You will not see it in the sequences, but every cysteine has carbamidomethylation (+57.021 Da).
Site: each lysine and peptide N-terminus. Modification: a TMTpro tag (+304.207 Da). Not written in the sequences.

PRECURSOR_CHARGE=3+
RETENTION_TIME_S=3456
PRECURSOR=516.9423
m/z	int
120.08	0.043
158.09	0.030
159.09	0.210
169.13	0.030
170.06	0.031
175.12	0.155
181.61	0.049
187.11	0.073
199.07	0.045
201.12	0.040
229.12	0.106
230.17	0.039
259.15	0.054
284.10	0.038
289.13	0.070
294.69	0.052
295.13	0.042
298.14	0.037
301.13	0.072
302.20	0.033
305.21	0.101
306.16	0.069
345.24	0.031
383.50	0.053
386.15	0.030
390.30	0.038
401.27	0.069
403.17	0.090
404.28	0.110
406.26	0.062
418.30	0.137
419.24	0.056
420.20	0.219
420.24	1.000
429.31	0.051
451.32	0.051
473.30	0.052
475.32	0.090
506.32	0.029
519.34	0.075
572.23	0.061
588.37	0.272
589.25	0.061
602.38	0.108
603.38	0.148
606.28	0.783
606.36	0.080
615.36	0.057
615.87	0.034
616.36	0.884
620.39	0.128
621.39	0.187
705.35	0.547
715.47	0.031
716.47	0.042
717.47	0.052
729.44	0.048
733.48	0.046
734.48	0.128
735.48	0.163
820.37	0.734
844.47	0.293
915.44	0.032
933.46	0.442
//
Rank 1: DPVLDVWNMR (prob. 99%)
PTMs: only the fixed ones
Mass error: -2.6 ppm
Matched intensity: 70%
Cleavages seen: 8 of 9
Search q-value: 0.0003
From protein: NADH dehydrogenase [ubiquinone] 1 beta subcomplex subunit 11, mitochondrial (NDUFB11, Q9NX14)
Protein positions: 79-88
Species: Homo sapiens
Order not fixed by the main ion series: P2-V3
Interpreted peaks: 158.09 is y1-NH3 | 159.09 is immonium W | 175.12 is y1 | 201.12 is int. LD-CO | 229.12 is int. LD | 289.13 is y2-NH3 | 295.13 is y4-NH3++ | 301.13 is int. WN | 305.21 is intact tag | 306.16 is y2 | 403.17 is y3-NH3 | 420.20 is y3 | 420.24 is b1 | 588.37 is a3 | 589.25 is y4-NH3 | 606.28 is y4 | 616.36 is b3 | 705.35 is y5 | 729.44 is b4 | 820.37 is y6 | 844.47 is b5 | 915.44 is y7-H2O | 933.46 is y7

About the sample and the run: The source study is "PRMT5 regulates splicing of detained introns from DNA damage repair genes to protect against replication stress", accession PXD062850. The material is from Homo sapiens. Urea lysis, reduction and alkylation, chloroform-methanol precipitation, LysC/trypsin digestion, TMT labelling, basic pH reversed-phase fractionation (96 concatenated to 24, 12 analysed), LC-MS/MS on Orbitrap Eclipse. Proteolysis: trypsin. Fragmentation by HCD; spectra measured on Orbitrap Eclipse.